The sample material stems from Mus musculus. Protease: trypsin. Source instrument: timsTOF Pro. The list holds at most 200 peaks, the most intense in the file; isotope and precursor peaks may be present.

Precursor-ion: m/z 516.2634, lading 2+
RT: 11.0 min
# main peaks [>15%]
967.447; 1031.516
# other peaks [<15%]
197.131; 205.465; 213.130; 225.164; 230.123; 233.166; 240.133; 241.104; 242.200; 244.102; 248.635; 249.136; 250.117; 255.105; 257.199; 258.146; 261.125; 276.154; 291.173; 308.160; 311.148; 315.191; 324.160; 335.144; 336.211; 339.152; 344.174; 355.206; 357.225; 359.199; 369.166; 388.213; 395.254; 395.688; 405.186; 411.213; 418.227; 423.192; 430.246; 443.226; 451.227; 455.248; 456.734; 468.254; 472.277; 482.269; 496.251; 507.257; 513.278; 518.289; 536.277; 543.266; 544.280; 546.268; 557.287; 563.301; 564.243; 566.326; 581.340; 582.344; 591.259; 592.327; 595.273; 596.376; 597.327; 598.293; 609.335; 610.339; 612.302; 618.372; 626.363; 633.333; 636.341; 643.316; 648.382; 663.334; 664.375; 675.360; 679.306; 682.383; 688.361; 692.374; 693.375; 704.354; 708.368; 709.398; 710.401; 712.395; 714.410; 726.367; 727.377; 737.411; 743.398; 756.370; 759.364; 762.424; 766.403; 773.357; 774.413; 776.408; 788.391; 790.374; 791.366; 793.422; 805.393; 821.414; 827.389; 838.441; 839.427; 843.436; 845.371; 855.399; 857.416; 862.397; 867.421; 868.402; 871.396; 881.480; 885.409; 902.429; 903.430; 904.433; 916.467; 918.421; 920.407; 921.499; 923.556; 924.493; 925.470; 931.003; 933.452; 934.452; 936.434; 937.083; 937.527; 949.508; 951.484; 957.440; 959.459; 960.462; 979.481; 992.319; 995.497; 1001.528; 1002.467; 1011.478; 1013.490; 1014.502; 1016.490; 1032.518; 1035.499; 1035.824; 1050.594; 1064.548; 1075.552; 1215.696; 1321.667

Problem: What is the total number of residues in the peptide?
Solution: 8 residues in total.

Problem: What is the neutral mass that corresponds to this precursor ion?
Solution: Taking the proton mass 1.00728 off the m/z and then multiplying by 2 gives 1030.512 Da.

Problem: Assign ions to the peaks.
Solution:
m/z 276.154: y_2
m/z 423.192: y_3
m/z 536.277: y_4
m/z 692.374: y_5
m/z 496.251: b_4
m/z 609.335: b_5
m/z 756.370: b_6
m/z 885.409: b_7
m/z 258.146: y_2-H2O
m/z 405.186: y_3-H2O
m/z 472.277: y_4-CH4SO
m/z 675.360: y_5-NH3
m/z 790.374: y_6-NH3
m/z 395.688: y_6-NH3^2
m/z 821.414: b_7-CH4SO
m/z 868.402: b_7-NH3
m/z 197.131: a_2
m/z 468.254: a_4
m/z 581.340: a_5
m/z 857.416: a_7
m/z 507.257: precursor-H2O^2
m/z 1031.516: precursor
m/z 546.268: int. RIM(+15.99)E
m/z 582.344: a_5+i
m/z 610.339: b_5+i
m/z 693.375: y_5+i
m/z 1032.518: precursor+i

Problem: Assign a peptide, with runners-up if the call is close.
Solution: (-17.03)-QIDRIM(+15.99)EK
Certainty: 0.99

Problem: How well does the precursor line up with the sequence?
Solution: That is an error of +0.5 ppm, since the calculated m/z is 516.2631.

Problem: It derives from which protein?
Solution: Synaptosomal-associated protein 25 (Snap25, P60879), residues 177 to 184.